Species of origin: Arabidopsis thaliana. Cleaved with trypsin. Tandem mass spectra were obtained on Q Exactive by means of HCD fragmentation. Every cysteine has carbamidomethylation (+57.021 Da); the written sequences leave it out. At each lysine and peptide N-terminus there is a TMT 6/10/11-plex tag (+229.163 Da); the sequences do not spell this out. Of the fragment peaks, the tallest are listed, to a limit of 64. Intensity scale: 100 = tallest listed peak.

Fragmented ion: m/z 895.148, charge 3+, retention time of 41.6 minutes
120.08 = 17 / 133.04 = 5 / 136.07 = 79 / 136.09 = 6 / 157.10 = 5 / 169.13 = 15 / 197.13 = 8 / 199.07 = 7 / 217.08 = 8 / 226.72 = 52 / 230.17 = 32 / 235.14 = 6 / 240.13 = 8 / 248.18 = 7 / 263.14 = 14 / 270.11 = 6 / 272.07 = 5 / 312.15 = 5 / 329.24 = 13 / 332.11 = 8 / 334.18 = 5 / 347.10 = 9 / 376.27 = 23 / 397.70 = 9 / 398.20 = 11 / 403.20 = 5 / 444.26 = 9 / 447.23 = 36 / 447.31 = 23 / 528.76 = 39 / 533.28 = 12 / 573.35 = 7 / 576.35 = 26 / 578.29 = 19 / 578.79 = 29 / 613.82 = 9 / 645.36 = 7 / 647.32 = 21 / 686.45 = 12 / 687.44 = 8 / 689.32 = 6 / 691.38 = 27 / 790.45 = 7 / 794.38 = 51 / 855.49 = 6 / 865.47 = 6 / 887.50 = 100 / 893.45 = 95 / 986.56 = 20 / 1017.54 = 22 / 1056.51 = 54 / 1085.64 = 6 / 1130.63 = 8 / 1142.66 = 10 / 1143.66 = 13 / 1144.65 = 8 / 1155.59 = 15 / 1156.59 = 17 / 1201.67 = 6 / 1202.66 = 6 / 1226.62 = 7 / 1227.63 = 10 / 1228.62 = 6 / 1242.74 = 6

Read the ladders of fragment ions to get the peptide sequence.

A neutral mass of 2682.422 Da follows from the precursor at m/z 895.148 with charge 3+.

y ladder (C-terminus first), start = water + proton (19.018):
y1 376.27: +357.25 = K(+229.16)
y2 447.31: +71.04 = A
y3 576.35: +129.04 = E
y4 691.38: +115.03 = D
y5 790.45: +99.07 = V
y6 887.50: +97.05 = P
y7 986.56: +99.06 = V
y8 1085.64: +99.08 = V
y9 1142.66: +57.02 = G
Remainder from the last y ion to MH+: 1540.77 = a gap (residues unknown)

b ions in order from the N-terminus, measured from a proton (1.007):
b? 533.28: +532.27 = a gap (residues unknown)
b? 647.32: +114.04 = N
b? 794.38: +147.06 = F
b? 893.45: +99.07 = V
b? 1056.51: +163.06 = Y
b? 1155.59: +99.08 = V
b? 1226.62: +71.03 = A

Joining the ladders at b 1226.62 and y 1142.66: 315.16 = a gap (residues unknown)

From these steps alone: (532.27 Da)NFVYVA(315.16 Da)GVVPVDEAK.

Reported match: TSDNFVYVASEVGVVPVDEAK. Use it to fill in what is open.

(+229.16)-TSD weighs 532.270, for the gap of 532.27.
SEV weighs 315.143, for the gap of 315.16.
Total: 2682.416 Da calculated, 2682.422 Da from the precursor.

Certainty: probable, 90%
Explained peaks:
m/z 120.08: immonium F
m/z 136.07: immonium Y
m/z 157.10: int(VG)
m/z 169.13: int(VP-CO)
m/z 197.13: int(VP)
m/z 199.07: int(SE-H2O)
m/z 217.08: int(SE)
m/z 230.17: cleaved tag
m/z 235.14: int(VY-CO)
m/z 263.14: int(VY)
m/z 312.15: int(PVD)
m/z 334.18: int(YVA)
m/z 376.27: y1
m/z 444.26: y6 2+
m/z 447.31: y2
m/z 533.28: b3
m/z 576.35: y3
m/z 647.32: b4
m/z 691.38: y4
m/z 790.45: y5
m/z 794.38: b5
m/z 865.47: a6
m/z 887.50: y6
m/z 893.45: b6
m/z 986.56: y7
m/z 1056.51: b7
m/z 1085.64: y8
m/z 1142.66: y9
m/z 1143.66: y9 isotope
m/z 1144.65: y9 2nd isotope
m/z 1155.59: b8
m/z 1156.59: b8 isotope
m/z 1226.62: b9
m/z 1227.63: b9 isotope
m/z 1228.62: b9 2nd isotope